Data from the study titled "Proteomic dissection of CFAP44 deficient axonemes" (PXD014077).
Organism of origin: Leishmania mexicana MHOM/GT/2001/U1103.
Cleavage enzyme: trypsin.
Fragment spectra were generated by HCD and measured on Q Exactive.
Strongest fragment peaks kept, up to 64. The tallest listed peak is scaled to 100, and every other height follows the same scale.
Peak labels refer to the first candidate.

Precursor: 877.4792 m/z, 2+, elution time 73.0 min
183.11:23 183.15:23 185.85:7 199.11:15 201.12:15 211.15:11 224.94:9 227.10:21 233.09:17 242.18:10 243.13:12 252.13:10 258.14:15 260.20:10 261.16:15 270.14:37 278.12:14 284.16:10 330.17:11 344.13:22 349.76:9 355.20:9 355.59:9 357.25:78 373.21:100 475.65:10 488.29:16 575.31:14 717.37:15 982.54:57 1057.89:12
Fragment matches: 260.20 (y2) | 357.25 (y3) | 488.29 (y4) | 575.31 (y5) | 982.54 (y8) | 201.12 (b2) | 183.11 (b2-H2O) | 270.14 (b3-H2O) | 330.17 (int SLE)
Peptide candidates: {"VTSLEEIFLFSMPIK": "90%"}
PTMs: none
Formula: C83H132N16O23S
Theoretical neutral mass: 1752.9372 Da
Precursor error: +3.8 ppm
Matched intensity: 41%
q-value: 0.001
Residues whose order the peaks leave open: V1-T2, S3-I7, F8-F10, I14-K15